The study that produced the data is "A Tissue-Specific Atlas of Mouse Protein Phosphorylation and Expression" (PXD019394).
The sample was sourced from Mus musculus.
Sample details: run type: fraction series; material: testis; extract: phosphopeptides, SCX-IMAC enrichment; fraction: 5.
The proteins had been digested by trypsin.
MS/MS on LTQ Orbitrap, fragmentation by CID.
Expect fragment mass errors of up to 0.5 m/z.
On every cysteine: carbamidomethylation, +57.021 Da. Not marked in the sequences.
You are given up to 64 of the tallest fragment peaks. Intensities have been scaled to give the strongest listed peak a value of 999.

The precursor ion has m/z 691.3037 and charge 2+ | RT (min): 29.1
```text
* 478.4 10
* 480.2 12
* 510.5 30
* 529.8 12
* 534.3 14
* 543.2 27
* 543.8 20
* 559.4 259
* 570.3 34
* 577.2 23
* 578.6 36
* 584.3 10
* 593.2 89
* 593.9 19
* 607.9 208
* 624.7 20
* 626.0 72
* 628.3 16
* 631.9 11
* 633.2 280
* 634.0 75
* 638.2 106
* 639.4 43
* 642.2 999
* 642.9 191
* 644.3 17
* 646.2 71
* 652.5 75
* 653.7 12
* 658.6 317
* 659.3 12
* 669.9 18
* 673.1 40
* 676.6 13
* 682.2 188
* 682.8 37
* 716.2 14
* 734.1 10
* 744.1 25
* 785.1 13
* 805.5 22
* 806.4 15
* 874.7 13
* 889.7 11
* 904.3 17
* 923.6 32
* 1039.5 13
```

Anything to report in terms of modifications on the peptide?
Yes, this peptide carries phosphorylation on S1 and phosphorylation on S6.

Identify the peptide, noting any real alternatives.
S(ph)PGRVS(ph)PPTPAR
Confidence in the match: 95%

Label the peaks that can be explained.
638.2: y6, 805.5: y7, 607.9: y11(2+), 577.2: b5, 744.1: b6, 646.2: b6-98, 559.4: y10(2+) or b5-18, 642.2: precursor-98(2+), 682.2: precursor-18(2+)

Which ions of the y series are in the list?
y6, y7 and y11.

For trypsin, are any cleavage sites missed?
The sequence shows 1: after R4.